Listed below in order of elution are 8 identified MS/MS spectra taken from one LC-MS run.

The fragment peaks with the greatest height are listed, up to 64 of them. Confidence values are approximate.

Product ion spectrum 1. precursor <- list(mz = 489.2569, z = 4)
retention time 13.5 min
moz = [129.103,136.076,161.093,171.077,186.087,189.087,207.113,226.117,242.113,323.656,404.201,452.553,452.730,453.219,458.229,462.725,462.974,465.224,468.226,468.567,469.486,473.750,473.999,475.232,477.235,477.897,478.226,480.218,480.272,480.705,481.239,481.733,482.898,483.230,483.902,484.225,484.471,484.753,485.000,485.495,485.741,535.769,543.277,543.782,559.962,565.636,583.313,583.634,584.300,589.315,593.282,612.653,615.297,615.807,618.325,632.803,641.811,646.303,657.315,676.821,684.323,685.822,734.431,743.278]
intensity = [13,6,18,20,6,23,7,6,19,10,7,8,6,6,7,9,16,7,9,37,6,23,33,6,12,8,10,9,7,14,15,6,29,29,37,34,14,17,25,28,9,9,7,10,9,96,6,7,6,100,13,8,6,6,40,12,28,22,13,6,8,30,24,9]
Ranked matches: {"TSAPRPPC[Carbamidomethyl]QPQPGPHKAK": "fairly confident, 90%"}
Bond coverage: 5 of 17
Fragment annotation: {"y(16)^3": 589.32, "y(15)^3": 565.64, "y(17)^3": 618.33, "p-NH3^4": 485.00, "y(7)": 734.43, "b(2)": 189.09, "b(2)-H2O": 171.08, "b(3)-H2O": 242.11, "a(2)": 161.09, "p-H2O^4": 484.75, "y(1)-H2O": 129.10, "y(9)^2": 480.27, "y(11)-NH3^2": 615.81}

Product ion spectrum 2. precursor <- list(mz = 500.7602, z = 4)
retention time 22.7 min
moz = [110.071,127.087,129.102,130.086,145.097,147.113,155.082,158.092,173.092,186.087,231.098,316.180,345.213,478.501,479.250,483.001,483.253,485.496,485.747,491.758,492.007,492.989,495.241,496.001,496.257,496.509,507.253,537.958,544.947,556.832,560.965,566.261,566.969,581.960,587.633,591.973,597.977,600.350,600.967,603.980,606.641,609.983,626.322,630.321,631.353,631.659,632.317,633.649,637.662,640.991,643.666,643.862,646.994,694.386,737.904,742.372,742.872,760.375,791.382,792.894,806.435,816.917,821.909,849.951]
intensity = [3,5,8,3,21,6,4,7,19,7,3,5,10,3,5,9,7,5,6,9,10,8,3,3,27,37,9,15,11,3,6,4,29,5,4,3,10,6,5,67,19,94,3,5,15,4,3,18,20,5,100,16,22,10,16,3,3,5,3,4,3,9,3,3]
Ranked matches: {"ATESHSTSSTFHRIIPTK": "confident, 99%"}
Bond coverage: 11 of 17
Fragment annotation: {"y(17)^3": 643.67, "y(16)^3": 609.98, "p-NH3^4": 496.51, "y(15)^3": 566.97, "p-H2O^4": 496.26, "a(2)": 145.10, "b(2)": 173.09, "y(11)^2": 643.86, "y(13)^2": 737.90, "y(14)^3": 537.96, "y(3)": 345.21, "y(12)^2": 694.39, "y(17)^4": 483.00, "y(1)-H2O": 129.10, "y(17)^4 isotope": 483.25, "y(1)": 147.11, "y(10)^2": 600.35, "b(2)-H2O": 155.08, "y(1)-NH3": 130.09, "y(15)^2": 849.95, "y(14)^2": 806.44, "y(9)^2": 556.83, "internal TE": 231.10, "imm(H)": 110.07}

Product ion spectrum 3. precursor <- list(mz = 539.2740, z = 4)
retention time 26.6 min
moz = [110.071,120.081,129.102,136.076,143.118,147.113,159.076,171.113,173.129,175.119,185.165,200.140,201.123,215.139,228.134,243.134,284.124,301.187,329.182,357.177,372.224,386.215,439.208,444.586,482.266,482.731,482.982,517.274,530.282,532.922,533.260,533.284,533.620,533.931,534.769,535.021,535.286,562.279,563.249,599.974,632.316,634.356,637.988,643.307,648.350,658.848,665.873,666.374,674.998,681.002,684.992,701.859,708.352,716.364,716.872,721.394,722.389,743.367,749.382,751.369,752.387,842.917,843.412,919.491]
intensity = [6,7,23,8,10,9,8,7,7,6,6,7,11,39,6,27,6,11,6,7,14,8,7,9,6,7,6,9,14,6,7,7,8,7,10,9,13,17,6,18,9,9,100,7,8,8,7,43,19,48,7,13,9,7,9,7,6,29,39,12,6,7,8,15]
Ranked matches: {"LENLAQPKEVSC[Carbamidomethyl]HYVPNR": "fairly confident, 90%"}
Bond coverage: 8 of 17
Fragment annotation: {"y(16)^3": 637.99, "y(17)^3": 681.00, "a(2)": 215.14, "b(7)-NH3": 749.38, "y(12)^2": 743.37, "b(2)": 243.13, "y(15)^3": 599.97, "y(14)^3": 562.28, "p-H2O^4": 534.77, "p-NH3^4": 535.02, "y(3)": 386.22, "y(5)": 648.35, "y(14)^2 isotope": 843.41, "imm(Y)": 136.08, "internal NL-CO": 200.14, "y(14)^2": 842.92, "b(3)": 357.18, "internal NL": 228.13, "a(3)": 329.18, "y(1)": 175.12, "imm(H)": 110.07}

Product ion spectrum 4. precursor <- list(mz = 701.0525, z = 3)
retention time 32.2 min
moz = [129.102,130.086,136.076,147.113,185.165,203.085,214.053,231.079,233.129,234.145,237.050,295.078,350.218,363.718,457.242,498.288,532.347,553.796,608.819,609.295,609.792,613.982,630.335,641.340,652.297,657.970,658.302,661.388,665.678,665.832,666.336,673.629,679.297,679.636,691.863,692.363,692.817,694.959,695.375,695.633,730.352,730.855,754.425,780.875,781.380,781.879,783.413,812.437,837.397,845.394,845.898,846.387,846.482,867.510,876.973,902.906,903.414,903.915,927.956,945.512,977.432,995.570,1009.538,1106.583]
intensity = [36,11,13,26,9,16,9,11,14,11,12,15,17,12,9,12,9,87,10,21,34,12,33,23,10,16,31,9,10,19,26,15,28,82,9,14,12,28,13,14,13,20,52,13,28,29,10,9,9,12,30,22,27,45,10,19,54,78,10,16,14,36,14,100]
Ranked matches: {"LVHQYLLQPYGQEGLKSK": "confident, 99%"}
Bond coverage: 12 of 17
Fragment annotation: {"y(10)": 1106.58, "y(10)^2": 553.80, "b(6)": 754.43, "b(7)": 867.51, "y(1)-H2O": 129.10, "b(8)": 995.57, "y(16)^3": 630.34, "y(1)": 147.11, "b(5)": 641.34, "b(3)": 350.22, "y(9)": 1009.54, "imm(Y)": 136.08, "p-NH3^3": 695.38, "b(8)^2": 498.29, "y(1)-NH3": 130.09, "y(2)": 234.15, "y(11)-H2O^2": 608.82, "a(2)": 185.17, "y(14)^2": 812.44, "y(6)": 661.39, "y(5)": 532.35}

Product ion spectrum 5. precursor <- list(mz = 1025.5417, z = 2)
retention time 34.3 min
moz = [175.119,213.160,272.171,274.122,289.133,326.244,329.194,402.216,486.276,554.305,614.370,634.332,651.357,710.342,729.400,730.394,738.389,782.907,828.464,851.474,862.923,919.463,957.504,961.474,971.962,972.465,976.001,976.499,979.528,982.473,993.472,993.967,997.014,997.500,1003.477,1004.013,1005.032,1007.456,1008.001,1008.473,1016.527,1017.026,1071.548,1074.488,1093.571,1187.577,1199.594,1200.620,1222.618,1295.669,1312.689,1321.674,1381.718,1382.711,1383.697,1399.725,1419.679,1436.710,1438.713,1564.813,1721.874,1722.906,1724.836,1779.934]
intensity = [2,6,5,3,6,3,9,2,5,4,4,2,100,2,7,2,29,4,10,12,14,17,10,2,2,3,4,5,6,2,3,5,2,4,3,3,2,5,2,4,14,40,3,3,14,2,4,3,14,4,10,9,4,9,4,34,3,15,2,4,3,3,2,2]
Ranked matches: {"VLLC[Carbamidomethyl]KDVENQLSPPQGPR": "confident, 99%"}
Bond coverage: 16 of 17
Fragment annotation: {"y(6)": 651.36, "p-NH3^2": 1017.03, "b(12)": 1399.73, "y(7)": 738.39, "y(16)^2": 919.46, "y(13)": 1436.71, "y(15)^2": 862.92, "y(11)": 1222.62, "y(10)": 1093.57, "p-H2O^2": 1016.53, "y(8)": 851.47, "b(7)": 828.46, "b(8)": 957.50, "b(11)": 1312.69, "y(3)": 329.19, "y(12)": 1321.67, "b(12)-NH3": 1382.71, "b(6)": 729.40, "internal C[Carbamidomethyl]K": 289.13, "y(9)": 979.53, "b(2)": 213.16, "y(17)^2 isotope": 976.50, "b(4)": 486.28, "y(2)": 272.17, "b(5)": 614.37, "b(12)-H2O": 1381.72, "y(5)": 554.31, "b(10)": 1199.59, "y(14)^2": 782.91, "b(11)-NH3": 1295.67, "y(14)": 1564.81, "y(17)^2": 976.00, "b(3)": 326.24, "b(9)": 1071.55, "y(13)-NH3": 1419.68, "b(15)": 1721.87, "internal LC[Carbamidomethyl]": 274.12, "y(15)": 1724.84, "internal LC[Carbamidomethyl]K": 402.22, "y(6)-NH3": 634.33, "y(1)": 175.12, "y(13)-NH3^2": 710.34}

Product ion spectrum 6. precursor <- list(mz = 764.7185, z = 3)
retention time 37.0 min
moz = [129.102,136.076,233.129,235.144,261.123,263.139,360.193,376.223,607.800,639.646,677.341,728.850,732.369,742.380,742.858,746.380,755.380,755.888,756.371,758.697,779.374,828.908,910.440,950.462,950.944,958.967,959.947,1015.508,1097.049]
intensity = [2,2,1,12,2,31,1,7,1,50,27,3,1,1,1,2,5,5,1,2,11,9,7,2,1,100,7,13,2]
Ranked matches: {"VYLPYVTNQAYQERTYQR": "fairly confident, 90%"}
Bond coverage: 8 of 17
Fragment annotation: {"y(15)^2": 958.97, "y(15)^3": 639.65, "b(2)": 263.14, "y(16)^3": 677.34, "y(16)^2": 1015.51, "a(2)": 235.14, "y(12)^2": 779.37, "y(13)^2": 828.91, "b(3)": 376.22, "y(14)^2": 910.44, "y(11)^2": 728.85, "imm(Y)": 136.08, "internal PY": 261.12, "y(17)^2": 1097.05, "internal PYV": 360.19, "internal PY-CO": 233.13, "y(9)^2": 607.80}

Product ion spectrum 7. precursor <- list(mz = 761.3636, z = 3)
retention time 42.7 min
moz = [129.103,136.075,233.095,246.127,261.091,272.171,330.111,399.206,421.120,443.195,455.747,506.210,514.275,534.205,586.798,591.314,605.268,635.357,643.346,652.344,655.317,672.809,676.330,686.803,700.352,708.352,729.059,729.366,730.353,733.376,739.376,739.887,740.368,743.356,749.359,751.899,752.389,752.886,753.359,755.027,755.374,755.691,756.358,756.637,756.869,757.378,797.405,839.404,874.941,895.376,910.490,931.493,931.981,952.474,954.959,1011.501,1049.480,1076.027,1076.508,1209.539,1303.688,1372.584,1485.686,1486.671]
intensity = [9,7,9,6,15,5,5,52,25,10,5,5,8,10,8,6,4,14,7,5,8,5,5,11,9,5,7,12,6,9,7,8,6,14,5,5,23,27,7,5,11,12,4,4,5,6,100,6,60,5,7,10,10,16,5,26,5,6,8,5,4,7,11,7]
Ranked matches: {"MEC[Carbamidomethyl]LPTYKADYLPWNQPR": "confident, 99%"}
Bond coverage: 11 of 17
Fragment annotation: {"y(6)": 797.41, "y(14)^2": 874.94, "y(6)^2": 399.21, "y(16)^2": 1011.50, "b(3)": 421.12, "b(2)": 261.09, "p-NH3^3": 755.69, "b(11)^2": 686.80, "b(12)": 1485.69, "y(15)^2": 931.49, "b(4)": 534.21, "a(2)": 233.10, "y(5)": 700.35, "b(9)-H2O": 1076.51, "y(4)": 514.28, "imm(Y)": 136.08, "b(11)": 1372.58, "y(7)": 910.49, "y(17)^2": 1076.03, "y(7)^2": 455.75, "internal PTYKAD": 676.33, "b(7)": 895.38, "b(10)": 1209.54, "a(4)": 506.21, "y(2)": 272.17, "b(10)^2": 605.27}

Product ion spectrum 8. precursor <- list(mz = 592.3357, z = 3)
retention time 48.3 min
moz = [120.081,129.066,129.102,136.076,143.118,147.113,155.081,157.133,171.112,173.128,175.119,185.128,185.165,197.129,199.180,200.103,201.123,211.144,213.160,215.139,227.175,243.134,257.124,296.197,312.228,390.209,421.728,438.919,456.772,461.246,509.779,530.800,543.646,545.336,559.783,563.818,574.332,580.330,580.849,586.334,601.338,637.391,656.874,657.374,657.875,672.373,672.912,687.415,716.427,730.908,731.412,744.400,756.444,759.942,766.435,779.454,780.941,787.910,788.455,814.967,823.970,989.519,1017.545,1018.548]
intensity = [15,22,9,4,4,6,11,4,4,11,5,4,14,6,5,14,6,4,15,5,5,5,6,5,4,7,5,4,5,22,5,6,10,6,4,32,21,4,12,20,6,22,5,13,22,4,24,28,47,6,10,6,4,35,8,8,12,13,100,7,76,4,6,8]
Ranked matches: {"GAAGSSALARFVLLAQSR": "confident, 99%"}
Bond coverage: 14 of 17
Fragment annotation: {"y(15)^2": 788.46, "y(16)^2": 823.97, "y(13)^2": 716.43, "y(14)^2": 759.94, "y(6)": 687.42, "y(12)^2": 672.91, "b(2)": 129.07, "y(11)^2": 637.39, "b(14)^2": 657.88, "y(4)": 461.25, "y(5)": 574.33, "p-H2O^3": 586.33, "imm(F)": 120.08, "internal VL": 213.16, "b(3)": 200.10, "internal VL-CO": 185.17, "y(10)^2": 580.85, "y(15)-H2O^2": 779.45, "y(3)": 390.21, "y(16)-H2O^2": 814.97, "b(4)": 257.12, "b(13)^2": 601.34, "b(10)^2": 421.73, "internal LL-CO": 199.18, "internal LL": 227.18, "y(1)": 175.12, "internal AL": 185.13, "b(11)": 989.52, "internal AL-CO": 157.13}

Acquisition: Sample conditions: run type: standard. Fragmentation type: HCD. The sample consists of synthetic peptides.